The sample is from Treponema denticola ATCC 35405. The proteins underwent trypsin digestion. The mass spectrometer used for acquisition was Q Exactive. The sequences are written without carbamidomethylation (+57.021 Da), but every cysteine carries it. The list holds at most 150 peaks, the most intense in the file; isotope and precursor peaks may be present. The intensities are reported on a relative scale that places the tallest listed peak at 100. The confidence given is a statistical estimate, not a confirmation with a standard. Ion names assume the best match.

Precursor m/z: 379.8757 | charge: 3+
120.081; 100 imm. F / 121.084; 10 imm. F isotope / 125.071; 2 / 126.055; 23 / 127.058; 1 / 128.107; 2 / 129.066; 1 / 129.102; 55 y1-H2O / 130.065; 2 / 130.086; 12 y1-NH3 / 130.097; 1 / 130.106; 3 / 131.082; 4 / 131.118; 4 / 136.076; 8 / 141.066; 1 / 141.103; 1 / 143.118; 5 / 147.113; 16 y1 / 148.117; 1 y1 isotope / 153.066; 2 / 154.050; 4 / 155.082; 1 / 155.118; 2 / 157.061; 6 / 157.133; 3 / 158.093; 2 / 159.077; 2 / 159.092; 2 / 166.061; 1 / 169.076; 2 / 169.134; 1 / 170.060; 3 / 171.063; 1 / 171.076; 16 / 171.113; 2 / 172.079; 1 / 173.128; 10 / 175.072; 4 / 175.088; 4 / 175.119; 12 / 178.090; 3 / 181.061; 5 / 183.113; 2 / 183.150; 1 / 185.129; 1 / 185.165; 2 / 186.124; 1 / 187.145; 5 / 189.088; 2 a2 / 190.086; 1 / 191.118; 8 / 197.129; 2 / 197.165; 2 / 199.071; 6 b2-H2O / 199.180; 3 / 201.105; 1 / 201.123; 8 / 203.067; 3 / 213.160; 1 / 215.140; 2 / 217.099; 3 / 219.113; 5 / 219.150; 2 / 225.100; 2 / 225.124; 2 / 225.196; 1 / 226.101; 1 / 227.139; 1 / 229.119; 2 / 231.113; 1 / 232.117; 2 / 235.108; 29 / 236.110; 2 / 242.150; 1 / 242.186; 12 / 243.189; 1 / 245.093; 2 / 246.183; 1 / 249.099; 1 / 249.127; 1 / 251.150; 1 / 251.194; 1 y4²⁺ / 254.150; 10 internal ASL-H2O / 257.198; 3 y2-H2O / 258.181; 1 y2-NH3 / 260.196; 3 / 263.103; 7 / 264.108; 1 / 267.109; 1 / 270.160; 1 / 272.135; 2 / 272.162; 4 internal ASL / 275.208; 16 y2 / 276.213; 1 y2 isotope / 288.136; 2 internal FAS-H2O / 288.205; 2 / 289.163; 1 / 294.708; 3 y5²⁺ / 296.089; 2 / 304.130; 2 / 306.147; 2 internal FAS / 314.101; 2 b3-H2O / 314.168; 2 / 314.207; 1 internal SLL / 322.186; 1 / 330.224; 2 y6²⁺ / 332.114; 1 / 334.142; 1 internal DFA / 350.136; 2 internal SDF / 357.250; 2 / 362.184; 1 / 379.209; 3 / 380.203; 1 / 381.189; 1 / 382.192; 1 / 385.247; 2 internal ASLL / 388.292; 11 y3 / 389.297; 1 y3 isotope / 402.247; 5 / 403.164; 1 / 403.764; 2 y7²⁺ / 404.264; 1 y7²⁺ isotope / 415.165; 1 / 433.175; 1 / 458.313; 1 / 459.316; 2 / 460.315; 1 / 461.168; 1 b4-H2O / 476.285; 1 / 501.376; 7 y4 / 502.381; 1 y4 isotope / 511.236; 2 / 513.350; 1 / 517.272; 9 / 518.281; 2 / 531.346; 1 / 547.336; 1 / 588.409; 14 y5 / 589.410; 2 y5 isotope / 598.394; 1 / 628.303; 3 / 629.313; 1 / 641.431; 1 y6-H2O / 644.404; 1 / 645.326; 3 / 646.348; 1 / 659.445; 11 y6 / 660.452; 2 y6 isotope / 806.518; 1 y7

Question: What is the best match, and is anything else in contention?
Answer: ESDFASLLKK - 99%

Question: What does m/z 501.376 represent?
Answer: For m/z 501.376, the assignment is y4: the last 4 residues (LLKK), charge 1+.